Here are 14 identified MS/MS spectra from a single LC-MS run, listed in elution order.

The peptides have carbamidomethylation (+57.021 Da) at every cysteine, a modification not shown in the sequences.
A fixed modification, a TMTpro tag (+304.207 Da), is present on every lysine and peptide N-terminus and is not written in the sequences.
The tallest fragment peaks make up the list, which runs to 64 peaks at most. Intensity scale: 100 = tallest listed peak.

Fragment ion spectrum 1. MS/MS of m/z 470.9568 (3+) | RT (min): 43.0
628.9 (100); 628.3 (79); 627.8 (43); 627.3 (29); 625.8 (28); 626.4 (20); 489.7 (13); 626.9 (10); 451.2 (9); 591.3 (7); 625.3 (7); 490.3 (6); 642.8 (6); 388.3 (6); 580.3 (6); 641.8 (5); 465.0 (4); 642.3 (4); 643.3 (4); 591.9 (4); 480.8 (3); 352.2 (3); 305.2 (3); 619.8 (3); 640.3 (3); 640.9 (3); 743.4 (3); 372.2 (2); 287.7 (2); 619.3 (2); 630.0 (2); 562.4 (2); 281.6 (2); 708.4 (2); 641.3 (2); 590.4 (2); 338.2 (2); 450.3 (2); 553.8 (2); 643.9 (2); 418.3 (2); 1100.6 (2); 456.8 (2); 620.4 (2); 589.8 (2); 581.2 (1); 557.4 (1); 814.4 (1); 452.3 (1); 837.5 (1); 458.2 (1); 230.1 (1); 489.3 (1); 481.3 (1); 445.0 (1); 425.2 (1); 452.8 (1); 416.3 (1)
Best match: LREGAEK
Certainty: 0.90
Peak annotations:
y1+ +K 451.2
y2+ +E 580.3
b2++ +LR 287.7
b3++ +E 352.2
b6++ +GAE 480.8
y2-H2O+ 562.4
b4-NH3+ 743.4
p-H2O+++ 465.0
y1+ isotope 452.3
y2+ isotope 581.2

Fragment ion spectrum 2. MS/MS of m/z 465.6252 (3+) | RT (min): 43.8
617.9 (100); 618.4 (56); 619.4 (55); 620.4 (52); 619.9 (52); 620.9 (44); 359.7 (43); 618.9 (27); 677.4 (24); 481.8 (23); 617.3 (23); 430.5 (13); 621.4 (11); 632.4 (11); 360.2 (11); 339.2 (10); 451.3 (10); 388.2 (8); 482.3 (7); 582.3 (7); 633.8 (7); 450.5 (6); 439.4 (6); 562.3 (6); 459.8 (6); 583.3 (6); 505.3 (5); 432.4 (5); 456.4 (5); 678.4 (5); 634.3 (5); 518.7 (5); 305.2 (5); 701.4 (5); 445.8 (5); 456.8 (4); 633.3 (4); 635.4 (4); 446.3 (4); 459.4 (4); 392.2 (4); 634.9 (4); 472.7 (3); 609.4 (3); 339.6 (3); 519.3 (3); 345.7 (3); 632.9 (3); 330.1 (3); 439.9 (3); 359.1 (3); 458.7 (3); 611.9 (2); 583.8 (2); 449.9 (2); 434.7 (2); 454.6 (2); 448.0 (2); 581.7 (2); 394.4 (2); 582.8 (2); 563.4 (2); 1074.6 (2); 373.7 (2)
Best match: SLGRPEK
Certainty: 0.90
Peak annotations:
y1+ +K 451.3
y3+ +PE 677.4
y3++ 339.2
y5++ +GR 445.8
b1+ +S 392.2
b2+ +L 505.3
b4++ +GR 359.7
y3+ isotope 678.4

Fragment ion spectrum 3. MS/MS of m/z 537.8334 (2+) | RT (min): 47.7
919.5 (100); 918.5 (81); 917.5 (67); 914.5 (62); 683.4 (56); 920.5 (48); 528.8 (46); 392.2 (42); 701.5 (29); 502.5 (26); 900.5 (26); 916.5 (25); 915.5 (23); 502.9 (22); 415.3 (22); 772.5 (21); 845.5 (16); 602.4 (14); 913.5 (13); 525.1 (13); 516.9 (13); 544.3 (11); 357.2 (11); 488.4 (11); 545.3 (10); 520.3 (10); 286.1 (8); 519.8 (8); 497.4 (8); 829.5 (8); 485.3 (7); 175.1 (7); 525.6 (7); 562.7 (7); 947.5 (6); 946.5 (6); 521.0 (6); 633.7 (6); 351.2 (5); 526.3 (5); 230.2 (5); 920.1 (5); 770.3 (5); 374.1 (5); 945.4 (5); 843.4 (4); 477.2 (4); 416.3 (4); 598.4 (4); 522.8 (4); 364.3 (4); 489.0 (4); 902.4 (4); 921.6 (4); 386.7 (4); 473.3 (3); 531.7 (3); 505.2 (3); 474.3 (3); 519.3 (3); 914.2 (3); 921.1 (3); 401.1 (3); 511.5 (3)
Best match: SPIVAGAR
Certainty: 0.99
Peak annotations:
y1+ +R 175.1
y4+ +AGA 374.1
y5+ +V 473.3
y7+ +PI 683.4
b1+ +S 392.2
b3+ +PI 602.4
b4+ +V 701.5
b5+ +A 772.5
b6+ +G 829.5
b7+ +A 900.5
y3-NH3+ 286.1
y4-NH3+ 357.2
a1+ 364.3
p-H2O++ 528.8

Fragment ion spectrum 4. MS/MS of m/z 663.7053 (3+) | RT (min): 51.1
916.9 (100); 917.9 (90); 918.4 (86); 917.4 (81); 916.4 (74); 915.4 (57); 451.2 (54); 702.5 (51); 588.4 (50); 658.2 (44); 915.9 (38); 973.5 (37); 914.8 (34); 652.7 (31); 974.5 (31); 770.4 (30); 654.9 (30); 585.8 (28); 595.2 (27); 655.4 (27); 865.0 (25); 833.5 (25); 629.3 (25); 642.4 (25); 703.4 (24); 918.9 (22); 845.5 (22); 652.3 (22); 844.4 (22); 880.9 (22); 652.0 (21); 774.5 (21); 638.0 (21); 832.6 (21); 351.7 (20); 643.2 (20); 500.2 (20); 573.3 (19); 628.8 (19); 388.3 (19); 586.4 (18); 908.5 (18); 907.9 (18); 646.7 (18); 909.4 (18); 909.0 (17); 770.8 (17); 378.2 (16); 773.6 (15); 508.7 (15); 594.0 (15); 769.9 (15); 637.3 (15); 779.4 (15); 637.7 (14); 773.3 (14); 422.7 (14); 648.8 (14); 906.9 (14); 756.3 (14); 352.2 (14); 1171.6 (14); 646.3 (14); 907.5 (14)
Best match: GGPGSIAEQSVNHK
Certainty: 0.99
Peak annotations:
y1+ +K 451.2
y2+ +H 588.4
y3+ +N 702.5
y3++ 351.7
b6+ 773.6
b7+ +A 844.4
b7++ 422.7
b8+ +E 973.5
b10++ +QS 595.2
b13++ +VNH 770.4
b4+ or y7++ 573.3
y3+ isotope 703.4

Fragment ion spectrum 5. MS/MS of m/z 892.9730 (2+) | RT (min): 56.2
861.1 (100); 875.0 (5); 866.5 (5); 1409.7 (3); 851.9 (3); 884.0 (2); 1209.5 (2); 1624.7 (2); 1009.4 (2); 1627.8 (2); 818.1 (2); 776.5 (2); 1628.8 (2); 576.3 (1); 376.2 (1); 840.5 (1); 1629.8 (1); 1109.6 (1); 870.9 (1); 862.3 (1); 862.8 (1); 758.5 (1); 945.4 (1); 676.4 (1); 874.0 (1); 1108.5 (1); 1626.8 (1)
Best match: ASITVGM(ox)ETTEVAR
Certainty: 0.90
Peak annotations:
y6+ 676.4
y9+ +GM(ox)E 1009.4
y11+ +TV 1209.5
y13+ +SI 1409.7
b1+ +A 376.2
b3+ +SI 576.3
b8+ 1109.6
p-H2O++ 884.0

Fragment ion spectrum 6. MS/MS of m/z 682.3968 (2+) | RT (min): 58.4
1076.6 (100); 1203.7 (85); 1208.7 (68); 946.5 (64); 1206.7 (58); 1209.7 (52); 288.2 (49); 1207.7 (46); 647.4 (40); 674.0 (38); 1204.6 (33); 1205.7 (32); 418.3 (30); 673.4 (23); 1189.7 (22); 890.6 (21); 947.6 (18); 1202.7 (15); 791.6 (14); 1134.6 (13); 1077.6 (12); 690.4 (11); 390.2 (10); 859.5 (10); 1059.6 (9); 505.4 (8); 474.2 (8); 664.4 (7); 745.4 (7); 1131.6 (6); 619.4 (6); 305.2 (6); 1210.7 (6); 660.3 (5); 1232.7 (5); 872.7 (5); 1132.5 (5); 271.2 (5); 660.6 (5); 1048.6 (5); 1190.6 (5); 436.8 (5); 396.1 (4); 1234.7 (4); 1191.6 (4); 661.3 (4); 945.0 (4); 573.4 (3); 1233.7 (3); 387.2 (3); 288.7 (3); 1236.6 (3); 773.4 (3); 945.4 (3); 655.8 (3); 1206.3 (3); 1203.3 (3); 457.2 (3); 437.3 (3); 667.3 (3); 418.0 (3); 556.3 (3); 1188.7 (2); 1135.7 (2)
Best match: ISNATVGEIR
Certainty: 0.99
Peak annotations:
y2+ +IR 288.2
y4+ +GE 474.2
y5+ +V 573.4
y7+ +AT 745.4
y8+ +N 859.5
y9+ +S 946.5
b1+ +I 418.3
b2+ +S 505.4
b3+ +N 619.4
b4+ +A 690.4
b5+ +T 791.6
b6+ +V 890.6
b8+ +GE 1076.6
b9+ +I 1189.7
y2-NH3+ 271.2
y4-NH3+ 457.2
y5-NH3+ 556.3
b5-H2O+ 773.4
b8-NH3+ 1059.6
a1+ 390.2
a8+ 1048.6
b8+ isotope 1077.6
b9+ isotope 1190.6

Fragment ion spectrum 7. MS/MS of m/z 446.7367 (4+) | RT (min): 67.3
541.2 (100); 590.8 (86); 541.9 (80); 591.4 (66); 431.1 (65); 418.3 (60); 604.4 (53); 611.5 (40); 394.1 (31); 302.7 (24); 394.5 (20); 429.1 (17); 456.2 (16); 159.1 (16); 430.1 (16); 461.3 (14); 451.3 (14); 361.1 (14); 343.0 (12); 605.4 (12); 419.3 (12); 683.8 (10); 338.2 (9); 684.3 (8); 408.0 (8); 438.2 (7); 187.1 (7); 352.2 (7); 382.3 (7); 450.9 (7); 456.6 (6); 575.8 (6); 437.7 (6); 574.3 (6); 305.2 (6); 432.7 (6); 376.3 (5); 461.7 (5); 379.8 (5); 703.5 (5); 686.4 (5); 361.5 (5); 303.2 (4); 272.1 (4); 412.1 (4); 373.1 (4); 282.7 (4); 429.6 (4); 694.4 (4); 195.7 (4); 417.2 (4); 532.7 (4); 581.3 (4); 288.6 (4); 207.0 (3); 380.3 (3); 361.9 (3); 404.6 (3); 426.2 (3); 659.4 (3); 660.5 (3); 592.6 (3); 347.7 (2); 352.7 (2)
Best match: LWVCLHEETHR
Certainty: 0.99
Peak annotations:
y7++ 461.3
y8++ +C 541.2
y9++ +V 590.8
y9+++ 394.1
y10++ +W 683.8
y10+++ 456.2
b1+ +L 418.3
b2+ +W 604.4
b3+ +V 703.5
Imm-W 159.1
b1+ isotope 419.3
b2+ isotope 605.4

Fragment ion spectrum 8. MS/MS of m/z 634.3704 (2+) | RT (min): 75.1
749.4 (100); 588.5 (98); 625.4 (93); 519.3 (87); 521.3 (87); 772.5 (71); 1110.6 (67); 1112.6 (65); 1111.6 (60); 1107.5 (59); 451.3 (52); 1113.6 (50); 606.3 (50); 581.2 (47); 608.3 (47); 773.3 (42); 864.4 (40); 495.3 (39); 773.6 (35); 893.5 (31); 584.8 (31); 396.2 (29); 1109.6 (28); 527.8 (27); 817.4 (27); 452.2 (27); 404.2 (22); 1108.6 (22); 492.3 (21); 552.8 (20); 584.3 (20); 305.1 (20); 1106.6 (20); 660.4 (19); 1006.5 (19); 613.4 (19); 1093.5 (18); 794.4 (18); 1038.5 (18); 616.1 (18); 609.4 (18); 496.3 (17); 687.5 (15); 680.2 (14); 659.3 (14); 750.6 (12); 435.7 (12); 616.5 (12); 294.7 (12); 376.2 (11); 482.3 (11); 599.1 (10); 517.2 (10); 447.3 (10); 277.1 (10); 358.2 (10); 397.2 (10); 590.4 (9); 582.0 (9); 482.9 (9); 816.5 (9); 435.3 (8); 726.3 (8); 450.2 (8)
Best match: VDGFAVLSR
Certainty: 0.99
Peak annotations:
y7+ 749.4
y8+ +D 864.4
b1+ +V 404.2
b2+ +D 519.3
b5+ +GFA 794.4
b6+ +V 893.5
b7+ +L 1006.5
b8+ +S 1093.5
y3-NH3+ 358.2
a1+ 376.2
p-H2O++ 625.4
y7+ isotope 750.6

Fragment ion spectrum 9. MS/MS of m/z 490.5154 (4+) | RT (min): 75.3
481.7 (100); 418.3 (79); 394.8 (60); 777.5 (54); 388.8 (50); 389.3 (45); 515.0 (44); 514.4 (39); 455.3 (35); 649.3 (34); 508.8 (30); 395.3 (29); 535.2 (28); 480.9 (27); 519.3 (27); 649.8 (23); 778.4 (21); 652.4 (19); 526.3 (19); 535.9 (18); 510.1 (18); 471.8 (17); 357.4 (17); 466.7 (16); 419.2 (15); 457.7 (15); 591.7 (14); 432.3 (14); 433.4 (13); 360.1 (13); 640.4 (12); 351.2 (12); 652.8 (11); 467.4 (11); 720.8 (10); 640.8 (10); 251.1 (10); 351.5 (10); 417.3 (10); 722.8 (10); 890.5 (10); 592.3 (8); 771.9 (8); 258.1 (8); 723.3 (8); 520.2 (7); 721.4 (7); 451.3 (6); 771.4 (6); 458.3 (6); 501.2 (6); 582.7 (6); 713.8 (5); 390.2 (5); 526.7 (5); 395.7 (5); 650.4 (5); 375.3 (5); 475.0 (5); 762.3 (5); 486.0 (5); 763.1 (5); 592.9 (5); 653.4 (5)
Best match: IPFDLHFEHSGTVR
Certainty: 0.99
Peak annotations:
y3+ +TVR 375.3
y4+ +G 432.3
y5+ +S 519.3
y8++ +FEH 466.7
y9++ +H 535.2
y10++ +L 591.7
y10+++ 394.8
y11++ +D 649.3
y12++ +F 722.8
y13++ +P 771.4
b1+ +I 418.3
b4+ +PFD 777.5
b5+ +L 890.5
b6++ +H 514.4
b8++ +FE 652.4
b9++ +H 720.8
b10+++ +S 510.1
y12-H2O++ 713.8
y9+++ or y3-H2O+ 357.4
b1+ isotope 419.2
y5+ isotope 520.2
b4+ isotope 778.4

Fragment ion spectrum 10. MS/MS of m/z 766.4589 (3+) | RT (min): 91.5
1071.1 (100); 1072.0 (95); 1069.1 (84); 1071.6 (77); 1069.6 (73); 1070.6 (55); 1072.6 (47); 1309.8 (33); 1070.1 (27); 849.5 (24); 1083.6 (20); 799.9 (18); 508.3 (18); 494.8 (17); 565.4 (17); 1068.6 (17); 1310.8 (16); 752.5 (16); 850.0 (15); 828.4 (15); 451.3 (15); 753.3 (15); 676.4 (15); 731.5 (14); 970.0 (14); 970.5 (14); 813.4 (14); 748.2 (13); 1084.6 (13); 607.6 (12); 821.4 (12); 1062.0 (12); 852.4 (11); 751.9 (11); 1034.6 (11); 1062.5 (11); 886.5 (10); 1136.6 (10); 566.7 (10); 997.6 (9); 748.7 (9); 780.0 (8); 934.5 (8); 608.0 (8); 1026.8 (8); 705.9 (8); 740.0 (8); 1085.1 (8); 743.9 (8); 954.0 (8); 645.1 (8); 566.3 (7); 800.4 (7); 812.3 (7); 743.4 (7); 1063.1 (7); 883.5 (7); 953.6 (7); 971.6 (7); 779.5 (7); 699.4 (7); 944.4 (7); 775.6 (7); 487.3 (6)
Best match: SQGVVGRPEVTALVLGALAR
Certainty: 0.99
Peak annotations:
y5+ 487.3
y7+ +VL 699.4
y8+ +L 812.3
y9+ +A 883.5
y11+ +VT 1083.6
y13+ +PE 1309.8
y19++ 953.6
b4+ 676.4
b5+ +V 775.6
b7++ +GR 494.8
b9++ +PE 608.0
b12++ +VTA 743.4
b13++ +L 799.9
b14++ +V 849.5
b16++ +LG 934.5
b17++ +A 970.0
b18++ +L 1026.8
b19++ +A 1062.0
b8-NH3+ 1068.6
y11+ isotope 1084.6
y13+ isotope 1310.8

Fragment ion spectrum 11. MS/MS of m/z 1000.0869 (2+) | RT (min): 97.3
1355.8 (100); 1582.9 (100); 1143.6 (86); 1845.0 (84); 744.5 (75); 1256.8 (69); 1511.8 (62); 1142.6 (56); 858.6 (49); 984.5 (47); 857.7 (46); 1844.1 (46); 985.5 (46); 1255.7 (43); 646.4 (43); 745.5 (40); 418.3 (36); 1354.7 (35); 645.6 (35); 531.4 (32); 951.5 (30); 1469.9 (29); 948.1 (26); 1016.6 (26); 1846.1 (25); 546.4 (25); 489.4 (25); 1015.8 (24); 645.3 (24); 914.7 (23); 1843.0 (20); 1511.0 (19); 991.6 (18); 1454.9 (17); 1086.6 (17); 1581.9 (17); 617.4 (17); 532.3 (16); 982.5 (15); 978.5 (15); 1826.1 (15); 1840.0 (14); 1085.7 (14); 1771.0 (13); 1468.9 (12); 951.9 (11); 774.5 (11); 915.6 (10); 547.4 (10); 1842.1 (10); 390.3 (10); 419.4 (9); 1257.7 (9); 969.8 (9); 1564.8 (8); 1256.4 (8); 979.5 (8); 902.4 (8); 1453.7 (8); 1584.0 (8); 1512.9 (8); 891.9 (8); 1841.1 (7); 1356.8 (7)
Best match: LAGVVLGTPIQDVAWR
Certainty: 0.99
Peak annotations:
y4+ 531.4
y5+ +D 646.4
y6+ +Q 774.5
y8+ +PI 984.5
y9+ +T 1085.7
y10+ +G 1142.6
y11+ +L 1255.7
y12+ +V 1354.7
y13+ +V 1453.7
y14+ +G 1511.0
y15+ +A 1581.9
b1+ +L 418.3
b2+ +A 489.4
b3+ +G 546.4
b4+ +V 645.6
b5+ +V 744.5
b6+ +L 857.7
b7+ +G 914.7
b8+ +T 1015.8
b12+ 1468.9
y15-NH3+ 1564.8
a1+ 390.3
a4+ 617.4
b1+ isotope 419.4
b3+ isotope 547.4
b5+ isotope 745.5
b7+ isotope 915.6

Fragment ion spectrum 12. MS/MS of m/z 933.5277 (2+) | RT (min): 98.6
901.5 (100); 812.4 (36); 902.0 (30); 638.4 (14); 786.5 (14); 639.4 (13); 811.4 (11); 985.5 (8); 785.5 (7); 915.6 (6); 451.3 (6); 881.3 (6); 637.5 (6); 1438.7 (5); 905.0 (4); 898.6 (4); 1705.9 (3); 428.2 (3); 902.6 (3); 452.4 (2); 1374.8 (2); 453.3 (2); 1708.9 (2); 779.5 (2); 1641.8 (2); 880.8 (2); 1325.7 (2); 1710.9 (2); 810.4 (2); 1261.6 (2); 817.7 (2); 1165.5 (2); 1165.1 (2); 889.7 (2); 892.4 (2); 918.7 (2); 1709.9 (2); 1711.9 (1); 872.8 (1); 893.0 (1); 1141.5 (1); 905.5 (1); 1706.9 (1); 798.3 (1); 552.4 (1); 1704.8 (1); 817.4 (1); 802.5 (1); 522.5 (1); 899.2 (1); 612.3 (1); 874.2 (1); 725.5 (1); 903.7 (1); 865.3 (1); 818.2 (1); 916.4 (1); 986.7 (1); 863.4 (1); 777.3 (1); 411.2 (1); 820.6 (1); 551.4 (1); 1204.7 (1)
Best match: GGSM(ox)IDLFLAIPGVR
Certainty: 0.90
Peak annotations:
y4+ 428.2
y9+ 985.5
b6+ 881.3
b11+ 1438.7
y9+ isotope 986.7

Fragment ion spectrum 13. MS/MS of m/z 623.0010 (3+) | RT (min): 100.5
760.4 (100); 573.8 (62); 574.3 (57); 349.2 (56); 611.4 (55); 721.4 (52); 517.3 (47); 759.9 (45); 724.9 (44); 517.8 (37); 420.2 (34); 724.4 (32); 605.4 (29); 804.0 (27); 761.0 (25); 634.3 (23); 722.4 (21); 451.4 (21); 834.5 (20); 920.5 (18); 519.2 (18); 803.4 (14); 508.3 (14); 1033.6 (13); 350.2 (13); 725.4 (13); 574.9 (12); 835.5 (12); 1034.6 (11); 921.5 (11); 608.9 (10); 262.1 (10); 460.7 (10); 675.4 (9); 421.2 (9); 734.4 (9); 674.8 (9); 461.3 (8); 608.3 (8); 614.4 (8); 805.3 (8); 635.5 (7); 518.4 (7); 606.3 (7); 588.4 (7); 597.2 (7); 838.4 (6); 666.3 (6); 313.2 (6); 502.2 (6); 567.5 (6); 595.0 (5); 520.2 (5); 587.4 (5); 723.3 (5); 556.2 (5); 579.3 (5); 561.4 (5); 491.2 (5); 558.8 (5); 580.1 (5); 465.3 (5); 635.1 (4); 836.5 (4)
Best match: WGSVGELLSDVASSR
Certainty: 0.99
Peak annotations:
y2+ +SR 262.1
y3+ +S 349.2
y4+ +A 420.2
y5+ +V 519.2
y6+ +D 634.3
y7+ +S 721.4
y8+ +L 834.5
y11++ +GEL 567.5
b1+ +W 491.2
b4+ +GSV 734.4
b6+ +GE 920.5
b6++ 460.7
b7+ +L 1033.6
b7++ 517.3
b8++ +L 573.8
b10++ +SD 674.8
b11++ +V 724.4
b12++ +A 759.9
b13++ +S 803.4
y5-NH3+ 502.2
y9-H2O++ 465.3
b7-H2O++ 508.3
y3+ isotope 350.2
y4+ isotope 421.2
y6+ isotope 635.1
y7+ isotope 722.4
y8+ isotope 835.5
b6+ isotope 921.5

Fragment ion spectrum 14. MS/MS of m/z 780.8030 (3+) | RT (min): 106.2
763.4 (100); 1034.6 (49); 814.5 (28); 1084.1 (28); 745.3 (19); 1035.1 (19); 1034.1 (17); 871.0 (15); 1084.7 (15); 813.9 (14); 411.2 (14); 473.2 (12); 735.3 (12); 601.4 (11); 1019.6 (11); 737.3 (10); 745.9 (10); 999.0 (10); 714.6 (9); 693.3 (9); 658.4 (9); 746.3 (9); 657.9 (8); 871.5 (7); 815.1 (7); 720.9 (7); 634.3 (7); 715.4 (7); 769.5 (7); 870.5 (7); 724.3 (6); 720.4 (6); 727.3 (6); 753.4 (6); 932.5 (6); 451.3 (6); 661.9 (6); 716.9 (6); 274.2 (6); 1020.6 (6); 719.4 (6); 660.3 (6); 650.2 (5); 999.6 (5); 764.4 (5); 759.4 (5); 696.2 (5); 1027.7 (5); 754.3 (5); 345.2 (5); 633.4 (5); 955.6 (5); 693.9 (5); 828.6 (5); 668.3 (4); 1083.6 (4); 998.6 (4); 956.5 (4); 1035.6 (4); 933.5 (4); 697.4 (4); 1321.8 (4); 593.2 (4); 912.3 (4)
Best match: LLTASAASPVVAQLLQQAVR
Certainty: 0.90
Peak annotations:
y2+ +VR 274.2
y3+ +A 345.2
y4+ +Q 473.2
y5+ +Q 601.4
y6+ +L 714.6
y8+ +QL 955.6
y12+ 1321.8
b7+ 932.5
b8+ +S 1019.6
b11++ +PVV 658.4
b12++ +A 693.3
b14++ +QL 813.9
b15++ +L 871.0
b17++ +QQ 999.0
b18++ +A 1034.6
b19++ +V 1084.1
b7+ isotope 933.5
b8+ isotope 1020.6

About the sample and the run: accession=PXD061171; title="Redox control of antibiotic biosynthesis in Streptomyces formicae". The biological source of the sample is Streptomyces formicae. Biomass from SFM agar (5 days, cellophane) lysed in SDS, chloroform/methanol precipitation, trypsin digestion in SDC, TMT16plex labelling, pooled, high-pH reversed-phase fractionation, LC-MS/MS on Orbitrap Eclipse. Experimental condition: material: whole-cell biomass; medium: SFM agar; time: 5 days growth. Protein cleavage by trypsin. Mass spectrometer: Orbitrap Eclipse. Fragmentation method: CID. Expect fragment mass errors of up to 0.5 m/z.